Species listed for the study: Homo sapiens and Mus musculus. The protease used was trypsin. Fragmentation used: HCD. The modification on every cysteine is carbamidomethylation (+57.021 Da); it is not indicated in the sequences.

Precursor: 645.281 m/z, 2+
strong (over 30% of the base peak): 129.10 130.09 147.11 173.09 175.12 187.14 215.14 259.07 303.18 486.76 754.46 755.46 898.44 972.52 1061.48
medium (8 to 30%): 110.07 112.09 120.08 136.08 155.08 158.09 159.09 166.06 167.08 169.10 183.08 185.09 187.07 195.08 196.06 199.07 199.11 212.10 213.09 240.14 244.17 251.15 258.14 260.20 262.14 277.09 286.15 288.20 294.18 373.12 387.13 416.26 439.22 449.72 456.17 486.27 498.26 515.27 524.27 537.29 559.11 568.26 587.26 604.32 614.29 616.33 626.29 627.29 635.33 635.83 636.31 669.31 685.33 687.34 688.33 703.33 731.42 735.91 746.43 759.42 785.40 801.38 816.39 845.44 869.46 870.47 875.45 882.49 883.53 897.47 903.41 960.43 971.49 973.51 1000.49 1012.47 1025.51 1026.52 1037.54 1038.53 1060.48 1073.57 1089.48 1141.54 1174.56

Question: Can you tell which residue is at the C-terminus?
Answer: Lysine, i.e. K.

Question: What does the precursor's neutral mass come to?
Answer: 1288.547 Da, from (m/z − 1.00728) × 2.

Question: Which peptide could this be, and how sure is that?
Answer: EAEGSFTEYEK, 99%

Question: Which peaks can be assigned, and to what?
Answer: 120.08 = imm. F | 129.10 = y1-H2O | 130.09 = y1-NH3 | 136.08 = imm. Y | 147.11 = y1 | 173.09 = a2 | 183.08 = b2-H2O | 258.14 = y2-H2O | 439.22 = y3 | 456.17 = b5-H2O | 568.26 = y4 | 669.31 = y5 | 903.41 = y7 | 960.43 = y8 | 1089.48 = y9